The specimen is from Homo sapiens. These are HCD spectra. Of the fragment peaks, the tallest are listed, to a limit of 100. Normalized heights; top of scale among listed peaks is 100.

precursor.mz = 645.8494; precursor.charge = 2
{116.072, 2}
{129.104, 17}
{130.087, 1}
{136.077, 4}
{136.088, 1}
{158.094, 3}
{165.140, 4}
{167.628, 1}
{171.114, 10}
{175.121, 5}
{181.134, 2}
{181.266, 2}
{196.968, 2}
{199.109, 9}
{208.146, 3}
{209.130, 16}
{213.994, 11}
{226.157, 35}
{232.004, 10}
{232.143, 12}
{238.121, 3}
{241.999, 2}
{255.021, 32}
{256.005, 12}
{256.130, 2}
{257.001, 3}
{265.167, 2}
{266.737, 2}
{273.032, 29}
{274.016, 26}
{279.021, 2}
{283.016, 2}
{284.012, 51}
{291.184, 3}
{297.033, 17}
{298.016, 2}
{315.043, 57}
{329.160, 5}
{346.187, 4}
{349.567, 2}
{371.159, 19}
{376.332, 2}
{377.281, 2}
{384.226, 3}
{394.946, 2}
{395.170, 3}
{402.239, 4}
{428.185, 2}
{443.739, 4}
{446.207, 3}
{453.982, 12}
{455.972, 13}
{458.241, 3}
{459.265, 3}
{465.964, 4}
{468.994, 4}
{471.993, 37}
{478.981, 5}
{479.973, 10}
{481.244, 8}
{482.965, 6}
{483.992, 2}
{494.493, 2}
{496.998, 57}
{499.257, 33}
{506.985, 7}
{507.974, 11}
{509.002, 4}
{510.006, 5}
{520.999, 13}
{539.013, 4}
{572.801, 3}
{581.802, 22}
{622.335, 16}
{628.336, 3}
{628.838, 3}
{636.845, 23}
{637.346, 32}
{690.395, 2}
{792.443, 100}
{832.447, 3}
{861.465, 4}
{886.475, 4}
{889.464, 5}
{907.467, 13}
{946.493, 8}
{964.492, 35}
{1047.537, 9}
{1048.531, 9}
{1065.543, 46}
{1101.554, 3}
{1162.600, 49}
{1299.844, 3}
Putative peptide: KPTGN[+0.9840]GIYINGR (confidence 0.99)
PTMs: deamidation on N5; Formula: C56H91N17O18; Theoretical neutral mass: 1289.6728 Da; Error: +8.9 ppm; Share of listed intensity explained: 48%; Bonds covered: 9 of 11; Protein match: Nectin-4 (NECTIN4, Q96NY8); Location: 495-506; Organism: Homo sapiens; Observed mass: 1289.684 Da; Residues the ladder does not order: G6-I7, Y8-I9
Explained peaks:
792.443: y7
1162.600: y11
1065.543: y10
964.492: y9
226.157: b2
499.257: b5
637.346: precursor-18^2+ isotope
636.845: precursor-18^2+
581.802: y11^2+
371.159: PTGN[+0.9840] internal
209.130: b2-17
622.335: y5
907.467: y8
232.143: y2
171.114: GI internal
199.109: PT internal
1047.537: y10-18
481.244: b5-18
175.121: y1
329.160: y3-17
346.187: y3
136.077: imm(Y)
384.226: b4
158.094: y1-17
572.801: y11-18^2+
208.146: b2-18
238.121: PTG-18 internal
256.130: PTG internal
428.185: PTGN[+0.9840]G internal